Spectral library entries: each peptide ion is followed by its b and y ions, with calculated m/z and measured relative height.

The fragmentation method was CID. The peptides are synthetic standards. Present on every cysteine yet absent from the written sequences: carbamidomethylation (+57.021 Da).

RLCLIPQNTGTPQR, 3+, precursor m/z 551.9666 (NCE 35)
175.119 <120> [y1+]; 200.619 <279> [y3++]; 215.615 <103> [b3++]; 251.143 <67> [y4++]
270.192 <83> [b2+]; 272.157 <157> [b4++]; 303.178 <83> [y2+]; 328.699 <1050> [b5++]
330.177 <64> [y6++]; 377.226 <215> [b6++]; 387.199 <668> [y7++]; 400.230 <1169> [y3+]
430.223 <668> [b3+]; 441.255 <1327> [b7++]; 451.228 <84> [y8++]; 498.276 <889> [b8++]
499.754 <8183> [y9++]; 501.278 <1025> [y4+]; 543.307 <3369> [b4+]; 548.800 <25> [b9++]
556.296 <14> [y10++]; 558.299 <1432> [y5+]; 577.311 <470> [b10++]; 627.835 <1636> [b11++]
656.391 <9999> [b5+]; 659.347 <488> [y6+]; 676.361 <91> [b12++]; 692.854 <32> [y12++]
740.390 <315> [b13++]; 749.396 <57> [y13++]; 753.444 <195> [b6+]; 773.390 <498> [y7+]
881.503 <587> [b7+]; 901.449 <107> [y8+]; 995.545 <143> [b8+]; 998.501 <948> [y9+]
1153.615 <11> [b10+]; 1254.662 <35> [b11+]

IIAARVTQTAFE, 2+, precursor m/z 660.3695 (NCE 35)
227.175 <279> [b2+]; 295.129 <5317> [y2+]; 298.213 <119> [b3+]; 363.237 <9> [b7++]
366.166 <421> [y3+]; 369.250 <105> [b4+]; 427.266 <57> [b8++]; 467.214 <2802> [y4+]
476.248 <54> [y8++]; 477.790 <547> [b9++]; 513.309 <4306> [b10++]; 525.351 <453> [b5+]
547.285 <456> [y10++]; 586.843 <9018> [b11++]; 595.272 <1571> [y5+]; 624.419 <1230> [b6+]
696.320 <640> [y6+]; 725.467 <1695> [b7+]; 795.388 <234> [y7+]; 853.525 <5195> [b8+]
951.489 <199> [y8+]; 954.573 <1538> [b9+]; 1022.527 <323> [y9+]; 1025.610 <9999> [b10+]
1093.564 <1020> [y10+]; 1172.679 <682> [b11+]; 1206.648 <40> [y11+]

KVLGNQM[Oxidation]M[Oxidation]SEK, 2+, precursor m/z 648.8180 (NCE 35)
228.171 <121> [b2+]; 320.692 <126> [b6++]; 341.255 <346> [b3+]; 363.187 <209> [y3+]
393.162 <114> [y6++]; 394.210 <51> [b7++]; 398.276 <90> [b4+]; 450.184 <60> [y7++]
467.728 <220> [b8++]; 478.694 <165> [y8++]; 511.244 <42> [b9++]; 512.319 <67> [b5+]
535.236 <1013> [y9++]; 575.765 <850> [b10++]; 584.770 <1026> [y10++]; 640.378 <9999> [b6+]
657.258 <47> [y5+]; 785.317 <51> [y6+]; 787.413 <121> [b7+]; 899.360 <206> [y7+]
934.448 <290> [b8+]; 956.381 <1163> [y8+]; 1021.481 <100> [b9+]; 1069.465 <1413> [y9+]
1150.523 <1147> [b10+]; 1168.534 <912> [y10+]

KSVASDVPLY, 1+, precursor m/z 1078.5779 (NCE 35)
315.203 <40> [b3+]; 386.240 <143> [b4+]; 392.218 <433> [y3+]; 473.272 <334> [b5+]
491.286 <199> [y4+]; 588.299 <1671> [b6+]; 606.313 <86> [y5+]; 687.367 <9999> [b7+]
693.345 <40> [y6+]; 764.383 <78> [y7+]; 784.420 <324> [b8+]; 863.451 <47> [y8+]
897.504 <2973> [b9+]; 950.483 <83> [y9+]

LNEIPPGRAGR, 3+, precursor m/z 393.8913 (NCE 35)
152.092 <3> [y3++]; 175.119 <85> [y1+]; 228.134 <1459> [b2+]; 230.143 <46> [y4++]
232.140 <13> [y2+]; 303.178 <40> [y3+]; 307.180 <145> [y6++]; 355.706 <9999> [y7++]
357.177 <983> [b3+]; 412.248 <2793> [y8++]; 439.248 <106> [b8++]; 470.261 <740> [b4+]
474.767 <44> [b9++]; 476.770 <5678> [y9++]; 503.277 <50> [b10++]; 533.791 <2607> [y10++]
567.314 <44> [b5+]; 613.353 <25> [y6+]; 664.366 <34> [b6+]; 710.406 <12> [y7+]
823.490 <9> [y8+]

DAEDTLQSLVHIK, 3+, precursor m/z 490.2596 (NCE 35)
147.113 <31> [y1+]; 187.071 <1468> [b2+]; 199.132 <68> [y3++]; 248.666 <32> [y4++]
260.197 <90> [y2+]; 305.208 <54> [y5++]; 316.114 <358> [b3+]; 348.724 <220> [y6++]
397.256 <124> [y3+]; 412.753 <240> [y7++]; 431.141 <142> [b4+]; 469.295 <551> [y8++]
496.324 <243> [y4+]; 519.819 <529> [y9++]; 532.189 <142> [b5+]; 577.332 <3503> [y10++]
605.291 <120> [b11++]; 609.408 <142> [y5+]; 641.854 <9999> [y11++]; 645.273 <117> [b6+]
661.833 <11> [b12++]; 677.372 <301> [y12++]; 696.440 <433> [y6+]; 773.331 <35> [b7+]
824.499 <137> [y7+]; 860.363 <35> [b8+]; 937.583 <16> [y8+]; 973.447 <3> [b9+]
1038.631 <2> [y9+]; 1072.516 <3> [b10+]; 1209.575 <7> [b11+]

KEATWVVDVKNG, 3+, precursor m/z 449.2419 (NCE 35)
165.095 <11> [b3++]; 190.082 <158> [y2+]; 209.126 <109> [y4++]; 258.145 <146> [b2+]
266.640 <513> [y5++]; 308.658 <268> [b5++]; 316.174 <5956> [y6++]; 318.177 <1087> [y3+]
329.182 <289> [b3+]; 358.192 <4997> [b6++]; 365.708 <1237> [y7++]; 407.727 <5986> [b7++]
417.246 <2319> [y4+]; 430.230 <1887> [b4+]; 458.748 <87> [y8++]; 465.240 <2218> [b8++]
509.272 <243> [y9++]; 514.774 <989> [b9++]; 532.273 <9999> [y5+]; 578.822 <1018> [b10++]
609.312 <364> [y11++]; 616.309 <2729> [b5+]; 631.341 <5107> [y6+]; 635.843 <1300> [b11++]
715.377 <6987> [b6+]; 730.409 <136> [y7+]; 814.446 <434> [b7+]; 929.473 <122> [b8+]
1028.541 <75> [b9+]

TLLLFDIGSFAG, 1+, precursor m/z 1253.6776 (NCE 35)
381.177 <53> [y4+]; 438.198 <47> [y5+]; 441.307 <152> [b4+]; 551.282 <269> [y6+]
588.376 <256> [b5+]; 666.309 <347> [y7+]; 703.403 <881> [b6+]; 813.378 <448> [y8+]
816.487 <1672> [b7+]; 873.508 <1308> [b8+]; 926.462 <408> [y9+]; 960.540 <2158> [b9+]
1039.546 <335> [y10+]; 1107.609 <5175> [b10+]; 1152.630 <208> [y11+]; 1178.646 <9999> [b11+]